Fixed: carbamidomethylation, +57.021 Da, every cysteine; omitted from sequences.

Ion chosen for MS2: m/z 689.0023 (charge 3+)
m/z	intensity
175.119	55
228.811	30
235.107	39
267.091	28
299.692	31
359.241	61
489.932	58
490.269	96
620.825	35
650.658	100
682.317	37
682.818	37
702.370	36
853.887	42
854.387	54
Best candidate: DFYGDARPIRGDMPDLAR
Confidence in the match: 0.60
Close rivals: anything else, probability 0.40
Measured neutral mass: 2063.985 Da
Interpreted peaks: 175.12 y1, 235.11 a2, 359.24 y3, 620.83 y11++, 650.66 y17+++, 682.32 b12++, 682.82 b12++ M+1, 702.37 y6, 853.89 b15++, 854.39 b15++ M+1

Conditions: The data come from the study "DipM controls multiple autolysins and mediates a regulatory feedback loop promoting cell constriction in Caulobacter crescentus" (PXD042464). The origin of the sample is Caulobacter vibrioides. Formaldehyde-crosslinked cells grown in M2G with xylose were lysed (French press, Triton X-100), anti-FLAG magnetic bead pull-down, on-bead trypsin digestion, C18 cleanup, LC-MS/MS on Q Exactive Plus. The sample: strain: NA1000 derivative; material: cells; extract: anti-FLAG co-immunoprecipitation after formaldehyde crosslinking. The protease here was trypsin. Fragmentation: HCD; instrument: Q Exactive Plus.